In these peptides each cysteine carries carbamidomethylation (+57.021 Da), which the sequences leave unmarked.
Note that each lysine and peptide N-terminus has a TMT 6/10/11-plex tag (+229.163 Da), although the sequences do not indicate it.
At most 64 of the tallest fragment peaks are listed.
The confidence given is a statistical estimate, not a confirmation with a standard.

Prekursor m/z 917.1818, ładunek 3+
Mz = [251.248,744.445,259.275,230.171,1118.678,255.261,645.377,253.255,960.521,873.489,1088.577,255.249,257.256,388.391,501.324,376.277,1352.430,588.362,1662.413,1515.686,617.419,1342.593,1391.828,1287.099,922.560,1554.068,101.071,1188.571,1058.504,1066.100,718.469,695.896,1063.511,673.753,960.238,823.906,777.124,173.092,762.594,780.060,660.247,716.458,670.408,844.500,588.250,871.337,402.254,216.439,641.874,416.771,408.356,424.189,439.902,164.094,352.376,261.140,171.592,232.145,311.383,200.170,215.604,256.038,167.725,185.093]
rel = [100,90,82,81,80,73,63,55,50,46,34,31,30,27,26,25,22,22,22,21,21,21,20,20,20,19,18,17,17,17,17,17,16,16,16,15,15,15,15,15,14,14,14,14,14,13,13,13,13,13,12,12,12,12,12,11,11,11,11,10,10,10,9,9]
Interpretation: ATVSGVESQATTAAQPVGFTAGLK
P(correct): 99%
Alternatives: nothing close
Modified residues: only the fixed ones; Monoisotopic mass: 2748.5064 Da; Mass error: +6.3 ppm; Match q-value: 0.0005; Neutral mass: 2748.524 Da; Order not fixed by the main ion series: A1-T2, A10-Q15, P16-V17, G18-F19, A21-L23
Assigned peaks: immonium Q (101.071), cleaved tag (230.171), y1 (376.277), b2 (402.254), b3 (501.324), b4 (588.362), y4 (617.419), b5 (645.377), y5 (718.469), b6 (744.445), b7 (873.489), y7 (922.560), b8 (960.521), b9 (1088.577), y9 (1118.678)

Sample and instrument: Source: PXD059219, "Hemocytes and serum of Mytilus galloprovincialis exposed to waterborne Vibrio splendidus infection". Organism: Mytilus galloprovincialis. Sample conditions: run type: fraction series; material: hemocytes; tmt mix: 5 control and 5 Vibrio splendidus infected pools; fraction: high pH fraction 6. Peptides were produced with trypsin as the protease. MS used: LTQ Orbitrap Elite.